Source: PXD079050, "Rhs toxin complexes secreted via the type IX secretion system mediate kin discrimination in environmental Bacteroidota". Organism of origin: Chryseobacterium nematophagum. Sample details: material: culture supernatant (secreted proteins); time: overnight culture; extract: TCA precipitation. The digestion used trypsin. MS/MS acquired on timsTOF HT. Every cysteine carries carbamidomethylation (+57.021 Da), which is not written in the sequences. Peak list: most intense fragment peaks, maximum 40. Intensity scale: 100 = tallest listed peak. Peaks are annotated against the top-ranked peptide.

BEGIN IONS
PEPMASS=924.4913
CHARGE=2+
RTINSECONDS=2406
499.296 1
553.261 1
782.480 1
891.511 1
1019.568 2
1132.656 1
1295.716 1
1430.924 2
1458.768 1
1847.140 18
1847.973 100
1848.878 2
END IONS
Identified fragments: 553.26 y4, 891.51 b7, 1019.57 b8, 1132.66 b9, 1295.72 b10, 1458.77 b11, 1847.97 prec
Peptide: LVRPYYVQLYYNEK
P(correct): 90%
Modifications: none
Molecular formula: C89H130N20O23
Calculated mass: 1846.9618 Da
Mass error: +3.4 ppm
Share of listed intensity explained: 81%
Bond coverage: 5 of 13
Protein: Outer membrane protein assembly factor BamD (bamD, A0A3M7TGE9)